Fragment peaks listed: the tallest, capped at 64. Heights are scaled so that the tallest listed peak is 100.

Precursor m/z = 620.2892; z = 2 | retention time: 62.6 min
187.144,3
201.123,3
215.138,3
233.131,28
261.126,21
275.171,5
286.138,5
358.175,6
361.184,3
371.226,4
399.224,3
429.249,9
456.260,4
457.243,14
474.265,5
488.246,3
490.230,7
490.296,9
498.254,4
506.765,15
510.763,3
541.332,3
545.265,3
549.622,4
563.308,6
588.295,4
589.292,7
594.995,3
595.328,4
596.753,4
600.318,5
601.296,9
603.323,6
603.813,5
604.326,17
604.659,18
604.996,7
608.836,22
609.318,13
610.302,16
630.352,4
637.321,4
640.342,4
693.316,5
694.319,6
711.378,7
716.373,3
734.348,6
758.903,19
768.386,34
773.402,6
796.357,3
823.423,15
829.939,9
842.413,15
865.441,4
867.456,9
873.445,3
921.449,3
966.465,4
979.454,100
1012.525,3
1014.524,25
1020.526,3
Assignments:
637.321	y(5)
979.454	y(9)
490.230	y(9)++
261.126	b(2)
358.175	b(3)
233.131	a(2)
Hits:
1) M[Oxidation]IPCAAFVDEK	80%
Precursor neutral mass: 1238.564 Da

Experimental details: The digesting enzyme was trypsin. Recorded with CID fragmentation (instrument: LTQ Orbitrap Velos).